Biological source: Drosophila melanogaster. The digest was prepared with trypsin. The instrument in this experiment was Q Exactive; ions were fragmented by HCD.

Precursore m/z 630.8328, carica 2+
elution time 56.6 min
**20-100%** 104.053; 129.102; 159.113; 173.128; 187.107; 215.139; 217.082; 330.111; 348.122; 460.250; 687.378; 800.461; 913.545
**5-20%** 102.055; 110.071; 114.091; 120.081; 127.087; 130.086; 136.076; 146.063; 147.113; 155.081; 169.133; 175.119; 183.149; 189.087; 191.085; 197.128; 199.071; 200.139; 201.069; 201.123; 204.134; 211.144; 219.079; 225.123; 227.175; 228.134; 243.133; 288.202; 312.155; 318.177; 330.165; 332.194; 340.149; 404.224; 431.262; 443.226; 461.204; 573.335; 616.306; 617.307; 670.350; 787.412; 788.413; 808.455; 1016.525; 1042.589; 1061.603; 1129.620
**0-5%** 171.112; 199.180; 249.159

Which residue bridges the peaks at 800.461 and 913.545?
Delta = 113.084; match: leucine or isoleucine (L/I) (residue mass 113.084).

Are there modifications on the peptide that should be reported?
None to report.

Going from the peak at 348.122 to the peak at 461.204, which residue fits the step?
Subtraction gives 113.082, which matches the residue mass of leucine or isoleucine (L/I) (113.084).

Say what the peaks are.
| m/z | ion |
|---|---|
| 687.378 | y6 |
| 460.250 | y4 |
| 800.461 | y7 |
| 330.111 | b3-H2O |
| 104.053 | Imm-M |
| 348.122 | b3 |
| 913.545 | y8 |
| 573.335 | y5 |
| 330.165 | internal-SEL |
| 201.069 | b2-H2O |
| 102.055 | Imm-E |
| 175.119 | y1 |
| 219.079 | b2 |
| 191.085 | a2 |
| 1129.620 | y10 |
| 1042.589 | y9 |
| 443.226 | y4-NH3 |
| 670.350 | y6-NH3 |
| 461.204 | b4 |
| 312.155 | internal-SEL-H2O |

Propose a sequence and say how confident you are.
#1 MSELLNLPTSR 99%

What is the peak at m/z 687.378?
mz=687.378; ion=y6; description=the last 6 residues (NLPTSR), charge 1+

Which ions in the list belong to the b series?
b2, b3 and b4.

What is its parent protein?
GH11341p (Rpn5, Q9V3Z4), residues 419 to 429.